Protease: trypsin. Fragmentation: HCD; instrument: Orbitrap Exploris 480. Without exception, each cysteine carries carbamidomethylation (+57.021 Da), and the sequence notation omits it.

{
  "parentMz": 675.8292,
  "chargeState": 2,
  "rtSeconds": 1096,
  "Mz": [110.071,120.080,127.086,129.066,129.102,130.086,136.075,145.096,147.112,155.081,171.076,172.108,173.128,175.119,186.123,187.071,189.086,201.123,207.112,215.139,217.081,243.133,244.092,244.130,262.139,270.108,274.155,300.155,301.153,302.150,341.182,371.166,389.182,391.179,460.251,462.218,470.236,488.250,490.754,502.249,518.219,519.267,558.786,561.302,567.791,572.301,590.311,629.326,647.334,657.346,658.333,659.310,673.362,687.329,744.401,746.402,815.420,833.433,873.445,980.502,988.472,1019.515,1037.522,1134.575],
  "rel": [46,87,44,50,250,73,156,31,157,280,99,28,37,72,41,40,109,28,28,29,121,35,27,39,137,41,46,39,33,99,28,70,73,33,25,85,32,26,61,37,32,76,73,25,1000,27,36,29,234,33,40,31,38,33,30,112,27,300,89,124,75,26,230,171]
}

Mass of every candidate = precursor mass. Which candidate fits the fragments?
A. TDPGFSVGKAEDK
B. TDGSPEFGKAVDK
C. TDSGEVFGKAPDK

A - TDPGFSVGKAEDK.

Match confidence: 99%
Peak annotations:
147.112 → y1+
262.139 → y2+
391.179 → y3+
462.218 → y4+
590.311 → y5+
647.334 → y6+
746.402 → y7+
833.433 → y8+
980.502 → y9+
490.754 → y9++
1037.522 → y10+
519.267 → y10++
1134.575 → y11+
567.791 → y11++
217.081 → b2+
518.219 → b5+
129.102 → y1-H2O+
130.086 → y1-NH3+
244.130 → y2-H2O+
572.301 → y5-H2O+
629.326 → y6-H2O+
815.420 → y8-H2O+
1019.515 → y10-H2O+
558.786 → y11-H2O++
189.086 → a2+
127.086 → internal-PG-CO
155.081 → internal-PG
186.123 → internal-GK
270.108 → internal-DPG
302.150 → internal-PGF
389.182 → internal-PGFS
488.250 → internal-PGFSV
120.080 → immonium F